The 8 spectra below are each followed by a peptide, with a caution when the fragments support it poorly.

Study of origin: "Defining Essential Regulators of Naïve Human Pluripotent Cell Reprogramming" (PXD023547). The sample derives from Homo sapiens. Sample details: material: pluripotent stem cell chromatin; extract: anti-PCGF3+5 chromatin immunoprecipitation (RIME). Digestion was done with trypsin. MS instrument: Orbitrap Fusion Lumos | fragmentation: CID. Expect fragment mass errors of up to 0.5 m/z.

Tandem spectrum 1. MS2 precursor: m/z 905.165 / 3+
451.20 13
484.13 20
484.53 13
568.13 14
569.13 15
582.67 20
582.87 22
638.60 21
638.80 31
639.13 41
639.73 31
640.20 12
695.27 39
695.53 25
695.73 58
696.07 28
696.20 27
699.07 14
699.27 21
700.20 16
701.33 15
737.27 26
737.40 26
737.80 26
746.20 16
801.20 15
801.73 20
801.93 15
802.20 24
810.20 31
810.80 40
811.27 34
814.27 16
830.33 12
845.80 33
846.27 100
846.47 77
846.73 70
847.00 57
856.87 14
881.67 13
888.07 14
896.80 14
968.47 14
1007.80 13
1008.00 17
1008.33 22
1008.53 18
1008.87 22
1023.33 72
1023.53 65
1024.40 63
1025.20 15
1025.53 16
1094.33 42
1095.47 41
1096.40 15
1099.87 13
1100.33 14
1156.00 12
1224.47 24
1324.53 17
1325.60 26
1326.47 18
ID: [+304.2071]-VAPEEHPVLLTEAPLNPK[+114.0317]ANR (confidence 0.85)
Intensity explained: 29% | Backbone bonds with an ion: 8 of 20 | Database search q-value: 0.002
Labelled peaks:
451.20 13 ?
484.13 20 b6++
484.53 13 ?
568.13 14 ?
569.13 15 ?
582.67 20 ?
582.87 22 ?
638.60 21 ?
638.80 31 ?
639.13 41 b9++
639.73 31 ?
640.20 12 ?
695.27 39 ?
695.53 25 ?
695.73 58 b10++
696.07 28 ?
696.20 27 ?
699.07 14 ?
699.27 21 y5+
700.20 16 ?
701.33 15 ?
737.27 26 ?
737.40 26 ?
737.80 26 ?
746.20 16 ?
801.20 15 ?
801.73 20 ?
801.93 15 ?
802.20 24 ?
810.20 31 ?
810.80 40 b12++
811.27 34 ?
814.27 16 ?
830.33 12 b5+
845.80 33 ?
846.27 100 b13++
846.47 77 ?
846.73 70 ?
847.00 57 b20+++
856.87 14 ?
881.67 13 ?
888.07 14 ?
896.80 14 ?
968.47 14 ?
1007.80 13 ?
1008.00 17 ?
1008.33 22 b16++
1008.53 18 ?
1008.87 22 ?
1023.33 72 y8+
1023.53 65 ?
1024.40 63 ?
1025.20 15 ?
1025.53 16 ?
1094.33 42 y9+
1095.47 41 ?
1096.40 15 ?
1099.87 13 ?
1100.33 14 ?
1156.00 12 ?
1224.47 24 ?
1324.53 17 y11+
1325.60 26 ?
1326.47 18 ?

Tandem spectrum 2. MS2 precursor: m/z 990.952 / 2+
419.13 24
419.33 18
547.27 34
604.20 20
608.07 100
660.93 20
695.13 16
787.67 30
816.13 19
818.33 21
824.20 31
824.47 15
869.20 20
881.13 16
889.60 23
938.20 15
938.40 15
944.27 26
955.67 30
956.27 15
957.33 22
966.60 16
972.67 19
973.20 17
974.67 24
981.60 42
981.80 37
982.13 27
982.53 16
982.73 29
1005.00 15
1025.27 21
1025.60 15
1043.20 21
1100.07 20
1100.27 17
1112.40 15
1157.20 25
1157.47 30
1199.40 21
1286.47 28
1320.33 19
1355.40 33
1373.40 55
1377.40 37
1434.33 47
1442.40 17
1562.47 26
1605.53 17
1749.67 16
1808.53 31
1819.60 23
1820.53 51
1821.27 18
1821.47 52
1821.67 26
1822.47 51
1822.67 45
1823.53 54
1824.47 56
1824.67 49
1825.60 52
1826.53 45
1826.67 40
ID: [+304.2071]-NQGGYGGSSSSSS[-18.0106]YGSGR (confidence 0.35); [+304.2071]-NQGGYGGSSSSS[-18.0106]SYGSGR (confidence 0.35); [+304.2071]-NQGGYGGSSSSSSYGS[-18.0106]GR (confidence 0.10); [+304.2071]-NQGGYGGSSSS[-18.0106]SSYGSGR (confidence 0.05)
Labelled peaks (first sequence):
419.13 24 b1+
419.33 18 ?
547.27 34 b2+
604.20 20 b3+
608.07 100 y6+
660.93 20 y14++ or b4+
695.13 16 y7+
787.67 30 ?
816.13 19 ?
818.33 21 ?
824.20 31 b5+
824.47 15 ?
869.20 20 y9+
881.13 16 b6+
889.60 23 ?
938.20 15 ?
938.40 15 b7+
944.27 26 ?
955.67 30 ?
956.27 15 y10+
957.33 22 ?
966.60 16 ?
972.67 19 ?
973.20 17 ?
974.67 24 ?
981.60 42 p-H2O++
981.80 37 ?
982.13 27 ?
982.53 16 ?
982.73 29 ?
1005.00 15 ?
1025.27 21 b8+
1025.60 15 ?
1043.20 21 y11+
1100.07 20 y12+
1100.27 17 ?
1112.40 15 b9+
1157.20 25 ?
1157.47 30 y13+
1199.40 21 b10+
1286.47 28 b11+
1320.33 19 y14+
1355.40 33 b12-H2O+
1373.40 55 b12+
1377.40 37 y15+
1434.33 47 y16+
1442.40 17 b13+
1562.47 26 y17+
1605.53 17 b14+
1749.67 16 b16+
1808.53 31 ?
1819.60 23 ?
1820.53 51 ?
1821.27 18 ?
1821.47 52 ?
1821.67 26 ?
1822.47 51 ?
1822.67 45 ?
1823.53 54 ?
1824.47 56 ?
1824.67 49 ?
1825.60 52 ?
1826.53 45 ?
1826.67 40 ?

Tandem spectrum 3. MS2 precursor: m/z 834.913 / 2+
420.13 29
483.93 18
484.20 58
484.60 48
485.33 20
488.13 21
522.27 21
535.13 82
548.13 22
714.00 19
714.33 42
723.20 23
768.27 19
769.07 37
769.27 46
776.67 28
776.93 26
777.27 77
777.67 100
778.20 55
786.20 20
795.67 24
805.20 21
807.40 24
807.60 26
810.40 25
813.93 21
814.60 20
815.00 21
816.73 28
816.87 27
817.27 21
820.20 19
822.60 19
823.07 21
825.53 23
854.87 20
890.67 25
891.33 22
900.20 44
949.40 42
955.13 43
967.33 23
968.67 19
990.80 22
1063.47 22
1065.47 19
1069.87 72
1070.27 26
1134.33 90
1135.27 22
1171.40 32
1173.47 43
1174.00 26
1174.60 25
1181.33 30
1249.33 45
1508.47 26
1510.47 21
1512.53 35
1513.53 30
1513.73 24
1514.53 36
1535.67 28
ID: [+304.2071]-DDAYWPEAK[+114.0317]R (confidence 0.85)
Intensity explained: 26% | Backbone bonds with an ion: 6 of 9 | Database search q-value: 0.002 | Species: Homo sapiens
Labelled peaks:
420.13 29 b1+
483.93 18 ?
484.20 58 ?
484.60 48 ?
485.33 20 ?
488.13 21 y3+
522.27 21 ?
535.13 82 b2+
548.13 22 ?
714.00 19 ?
714.33 42 y5+
723.20 23 ?
768.27 19 ?
769.07 37 ?
769.27 46 b4+
776.67 28 ?
776.93 26 ?
777.27 77 ?
777.67 100 ?
778.20 55 ?
786.20 20 ?
795.67 24 ?
805.20 21 ?
807.40 24 ?
807.60 26 ?
810.40 25 ?
813.93 21 ?
814.60 20 ?
815.00 21 ?
816.73 28 ?
816.87 27 ?
817.27 21 ?
820.20 19 ?
822.60 19 ?
823.07 21 ?
825.53 23 p-H2O++
854.87 20 ?
890.67 25 ?
891.33 22 ?
900.20 44 y6+
949.40 42 ?
955.13 43 b5+
967.33 23 ?
968.67 19 ?
990.80 22 ?
1063.47 22 y7+
1065.47 19 ?
1069.87 72 ?
1070.27 26 ?
1134.33 90 y8+
1135.27 22 y8+ iso1
1171.40 32 ?
1173.47 43 ?
1174.00 26 ?
1174.60 25 ?
1181.33 30 b7+
1249.33 45 y9+
1508.47 26 ?
1510.47 21 ?
1512.53 35 ?
1513.53 30 ?
1513.73 24 ?
1514.53 36 ?
1535.67 28 ?

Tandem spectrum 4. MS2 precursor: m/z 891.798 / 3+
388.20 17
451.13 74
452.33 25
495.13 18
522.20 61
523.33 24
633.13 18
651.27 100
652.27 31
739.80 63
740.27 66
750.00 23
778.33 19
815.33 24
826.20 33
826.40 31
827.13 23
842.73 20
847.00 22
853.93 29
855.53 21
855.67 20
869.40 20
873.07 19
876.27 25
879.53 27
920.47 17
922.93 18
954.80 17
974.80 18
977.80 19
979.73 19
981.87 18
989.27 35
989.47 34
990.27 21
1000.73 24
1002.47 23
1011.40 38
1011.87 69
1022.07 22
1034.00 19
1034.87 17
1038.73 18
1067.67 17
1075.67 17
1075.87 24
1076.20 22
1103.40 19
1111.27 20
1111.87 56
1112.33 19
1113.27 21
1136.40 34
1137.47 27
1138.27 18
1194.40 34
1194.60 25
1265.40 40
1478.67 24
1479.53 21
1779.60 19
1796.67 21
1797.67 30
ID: [+304.2071]-GFAFVYFENVDDAK[+114.0317]EAK[+304.2071] selected as M+1 (confidence 0.90)
Intensity explained: 49% | Backbone bonds with an ion: 9 of 16 | Species: Homo sapiens
Labelled peaks:
388.20 17 ?
451.13 74 y1+
452.33 25 y1+ iso1
495.13 18 ?
522.20 61 y2+
523.33 24 y2+ iso1
633.13 18 b8++ or y3-H2O+
651.27 100 y3+
652.27 31 y3+ iso1
739.80 63 ?
740.27 66 b10++
750.00 23 ?
778.33 19 ?
815.33 24 ?
826.20 33 b5+
826.40 31 ?
827.13 23 ?
842.73 20 y11++
847.00 22 ?
853.93 29 ?
855.53 21 ?
855.67 20 ?
869.40 20 ?
873.07 19 ?
876.27 25 y4-NH3+
879.53 27 ?
920.47 17 ?
922.93 18 ?
954.80 17 ?
974.80 18 ?
977.80 19 ?
979.73 19 ?
981.87 18 ?
989.27 35 b6+
989.47 34 ?
990.27 21 ?
1000.73 24 ?
1002.47 23 b14-H2O++
1011.40 38 ?
1011.87 69 b14++
1022.07 22 ?
1034.00 19 ?
1034.87 17 ?
1038.73 18 ?
1067.67 17 ?
1075.67 17 ?
1075.87 24 b15++
1076.20 22 ?
1103.40 19 ?
1111.27 20 ?
1111.87 56 b16++
1112.33 19 ?
1113.27 21 ?
1136.40 34 b7+
1137.47 27 b7+ iso1
1138.27 18 ?
1194.40 34 y7+
1194.60 25 ?
1265.40 40 b8+
1478.67 24 b10+
1479.53 21 b10+ iso1
1779.60 19 b13+
1796.67 21 ?
1797.67 30 ?

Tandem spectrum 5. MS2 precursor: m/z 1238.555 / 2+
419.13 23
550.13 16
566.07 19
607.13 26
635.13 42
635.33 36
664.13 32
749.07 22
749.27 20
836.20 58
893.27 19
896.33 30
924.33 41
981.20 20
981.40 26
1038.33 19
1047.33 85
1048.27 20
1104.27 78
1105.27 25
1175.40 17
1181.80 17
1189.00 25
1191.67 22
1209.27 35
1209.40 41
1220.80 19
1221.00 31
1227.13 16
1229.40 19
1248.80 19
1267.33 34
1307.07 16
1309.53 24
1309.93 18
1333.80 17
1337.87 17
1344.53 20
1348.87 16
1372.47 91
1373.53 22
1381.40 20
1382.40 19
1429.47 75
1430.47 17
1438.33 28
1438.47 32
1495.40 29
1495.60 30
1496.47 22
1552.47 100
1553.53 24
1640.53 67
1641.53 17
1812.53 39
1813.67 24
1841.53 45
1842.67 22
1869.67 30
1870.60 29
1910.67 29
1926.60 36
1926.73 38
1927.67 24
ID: [+304.2071]-NMGGPYGGGNYGPGGSGGS[-18.0106]GGYGGR (confidence 0.65); [+304.2071]-NMGGPYGGGNYGPGGS[-18.0106]GGSGGYGGR (confidence 0.20)
Species: Homo sapiens
Labelled peaks (first sequence):
419.13 23 b1+
550.13 16 b2+
566.07 19 y6+
607.13 26 b3+
635.13 42 y7+
635.33 36 ?
664.13 32 b4+
749.07 22 y9+
749.27 20 ?
836.20 58 y10+
893.27 19 y11+
896.33 30 a6+
924.33 41 b6+
981.20 20 ?
981.40 26 b7+
1038.33 19 b8+
1047.33 85 y13+
1048.27 20 y13+ iso1
1104.27 78 y14+
1105.27 25 y14+ iso1
1175.40 17 ?
1181.80 17 ?
1189.00 25 ?
1191.67 22 ?
1209.27 35 ?
1209.40 41 b10+
1220.80 19 ?
1221.00 31 ?
1227.13 16 ?
1229.40 19 p-H2O++
1248.80 19 ?
1267.33 34 y15+
1307.07 16 ?
1309.53 24 ?
1309.93 18 ?
1333.80 17 ?
1337.87 17 ?
1344.53 20 a11+
1348.87 16 ?
1372.47 91 b11+
1373.53 22 b11+ iso1
1381.40 20 y16+
1382.40 19 y16+ iso1
1429.47 75 b12+
1430.47 17 b12+ iso1
1438.33 28 ?
1438.47 32 y17+
1495.40 29 ?
1495.60 30 y18+
1496.47 22 y18+ iso1
1552.47 100 y19+
1553.53 24 y19+ iso1
1640.53 67 b15+
1641.53 17 b15+ iso1
1812.53 39 y21+
1813.67 24 y21+ iso1
1841.53 45 b18+
1842.67 22 b18+ iso1
1869.67 30 y22+
1870.60 29 y22+ iso1
1910.67 29 b19+
1926.60 36 ?
1926.73 38 y23+
1927.67 24 y23+ iso1

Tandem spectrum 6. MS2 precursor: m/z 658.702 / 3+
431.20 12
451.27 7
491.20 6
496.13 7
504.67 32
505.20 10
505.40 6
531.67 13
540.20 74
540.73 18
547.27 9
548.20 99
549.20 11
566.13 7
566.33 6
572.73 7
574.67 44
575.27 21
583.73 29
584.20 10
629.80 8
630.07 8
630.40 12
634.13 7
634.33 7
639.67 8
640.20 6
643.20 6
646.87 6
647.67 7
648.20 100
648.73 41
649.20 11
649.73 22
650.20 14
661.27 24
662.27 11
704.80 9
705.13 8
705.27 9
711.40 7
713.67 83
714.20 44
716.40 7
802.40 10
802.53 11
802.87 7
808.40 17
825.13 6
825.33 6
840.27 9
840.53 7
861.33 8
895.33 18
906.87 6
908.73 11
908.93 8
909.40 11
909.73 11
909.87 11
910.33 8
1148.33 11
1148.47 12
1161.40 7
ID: [+304.2071]-SLNNQFASFID[-18.0106]K[+304.2071] (confidence 0.80); [+304.2071]-SLNNQFAS[-18.0106]FIDK[+304.2071] (confidence 0.05)
Species: Homo sapiens
Labelled peaks (first sequence):
431.20 12 ?
451.27 7 y1+
491.20 6 ?
496.13 7 ?
504.67 32 b6++
505.20 10 b2+
505.40 6 ?
531.67 13 ?
540.20 74 b7++
540.73 18 ?
547.27 9 ?
548.20 99 y2+
549.20 11 y2+ iso1
566.13 7 ?
566.33 6 ?
572.73 7 ?
574.67 44 b8-H2O++
575.27 21 ?
583.73 29 b8++
584.20 10 ?
629.80 8 ?
630.07 8 ?
630.40 12 ?
634.13 7 ?
634.33 7 ?
639.67 8 ?
640.20 6 ?
643.20 6 y3-H2O+
646.87 6 ?
647.67 7 ?
648.20 100 b9-H2O++
648.73 41 ?
649.20 11 ?
649.73 22 ?
650.20 14 ?
661.27 24 y3+
662.27 11 y3+ iso1
704.80 9 b10-H2O++
705.13 8 ?
705.27 9 ?
711.40 7 ?
713.67 83 b10++
714.20 44 ?
716.40 7 ?
802.40 10 ?
802.53 11 ?
802.87 7 ?
808.40 17 y4+
825.13 6 ?
825.33 6 ?
840.27 9 ?
840.53 7 ?
861.33 8 b5+
895.33 18 y5+
906.87 6 ?
908.73 11 ?
908.93 8 ?
909.40 11 ?
909.73 11 ?
909.87 11 ?
910.33 8 ?
1148.33 11 ?
1148.47 12 b8-H2O+
1161.40 7 ?

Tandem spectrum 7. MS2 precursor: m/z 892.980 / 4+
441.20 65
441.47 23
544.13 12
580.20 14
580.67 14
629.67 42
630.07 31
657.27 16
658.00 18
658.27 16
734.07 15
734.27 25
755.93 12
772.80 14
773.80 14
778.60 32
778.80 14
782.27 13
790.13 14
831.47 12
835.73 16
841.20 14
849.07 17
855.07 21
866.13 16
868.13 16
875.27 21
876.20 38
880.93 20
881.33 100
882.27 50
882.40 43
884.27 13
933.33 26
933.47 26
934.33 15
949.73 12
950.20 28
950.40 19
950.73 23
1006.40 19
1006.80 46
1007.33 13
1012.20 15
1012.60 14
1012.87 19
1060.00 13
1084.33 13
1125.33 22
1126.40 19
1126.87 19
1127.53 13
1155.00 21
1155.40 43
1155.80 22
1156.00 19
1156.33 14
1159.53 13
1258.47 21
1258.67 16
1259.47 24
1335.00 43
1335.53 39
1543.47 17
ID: [+304.2071]-EVDDLGPEVGDIK[+114.0317]IIPLYSTLPPQQQQR selected as M+2 (confidence 0.40)
Labelled peaks:
441.20 65 y7++
441.47 23 ?
544.13 12 ?
580.20 14 ?
580.67 14 ?
629.67 42 b9++
630.07 31 ?
657.27 16 ?
658.00 18 ?
658.27 16 ?
734.07 15 ?
734.27 25 ?
755.93 12 ?
772.80 14 ?
773.80 14 ?
778.60 32 y13++
778.80 14 ?
782.27 13 ?
790.13 14 ?
831.47 12 ?
835.73 16 ?
841.20 14 ?
849.07 17 ?
855.07 21 ?
866.13 16 ?
868.13 16 ?
875.27 21 ?
876.20 38 b5+
880.93 20 ?
881.33 100 y7+
882.27 50 y7+ iso1
882.40 43 ?
884.27 13 ?
933.33 26 b6+
933.47 26 ?
934.33 15 ?
949.73 12 ?
950.20 28 b14++
950.40 19 ?
950.73 23 ?
1006.40 19 ?
1006.80 46 b15++
1007.33 13 ?
1012.20 15 ?
1012.60 14 y16++
1012.87 19 ?
1060.00 13 ?
1084.33 13 ?
1125.33 22 ?
1126.40 19 ?
1126.87 19 y18++
1127.53 13 ?
1155.00 21 ?
1155.40 43 y19++
1155.80 22 ?
1156.00 19 ?
1156.33 14 ?
1159.53 13 b8+
1258.47 21 b9+
1258.67 16 ?
1259.47 24 ?
1335.00 43 ?
1335.53 39 ?
1543.47 17 b12+

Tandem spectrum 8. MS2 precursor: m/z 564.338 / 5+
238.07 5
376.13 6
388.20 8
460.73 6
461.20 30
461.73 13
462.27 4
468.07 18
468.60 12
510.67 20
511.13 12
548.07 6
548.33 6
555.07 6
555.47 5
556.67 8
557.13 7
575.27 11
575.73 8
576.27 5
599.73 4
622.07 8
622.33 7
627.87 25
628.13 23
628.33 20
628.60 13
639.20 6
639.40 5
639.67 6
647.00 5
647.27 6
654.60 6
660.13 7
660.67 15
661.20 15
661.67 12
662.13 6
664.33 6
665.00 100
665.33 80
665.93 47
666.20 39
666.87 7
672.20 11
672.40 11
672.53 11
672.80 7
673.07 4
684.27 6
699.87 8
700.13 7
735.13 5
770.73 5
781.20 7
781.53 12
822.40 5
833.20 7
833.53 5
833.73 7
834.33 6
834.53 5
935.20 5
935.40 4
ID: [+304.2071]-AIK[+304.2071]VEQATK[+304.2071]PSFESGRR selected as M+1 (confidence 0.99)
Intensity explained: 15% | Backbone bonds with an ion: 8 of 16 | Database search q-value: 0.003 | Species: Homo sapiens
Labelled peaks:
238.07 5 ?
376.13 6 ?
388.20 8 y3+
460.73 6 ?
461.20 30 ?
461.73 13 b3++
462.27 4 ?
468.07 18 y8++
468.60 12 ?
510.67 20 ?
511.13 12 b4++
548.07 6 ?
548.33 6 ?
555.07 6 ?
555.47 5 ?
556.67 8 ?
557.13 7 ?
575.27 11 b5++
575.73 8 ?
576.27 5 ?
599.73 4 ?
622.07 8 ?
622.33 7 ?
627.87 25 ?
628.13 23 b9+++
628.33 20 ?
628.60 13 ?
639.20 6 ?
639.40 5 ?
639.67 6 ?
647.00 5 ?
647.27 6 ?
654.60 6 ?
660.13 7 ?
660.67 15 b10+++
661.20 15 ?
661.67 12 ?
662.13 6 ?
664.33 6 ?
665.00 100 ?
665.33 80 ?
665.93 47 ?
666.20 39 ?
666.87 7 ?
672.20 11 ?
672.40 11 ?
672.53 11 ?
672.80 7 ?
673.07 4 ?
684.27 6 ?
699.87 8 ?
700.13 7 ?
735.13 5 y10++
770.73 5 ?
781.20 7 ?
781.53 12 b13+++
822.40 5 ?
833.20 7 ?
833.53 5 ?
833.73 7 ?
834.33 6 ?
834.53 5 ?
935.20 5 ?
935.40 4 y8+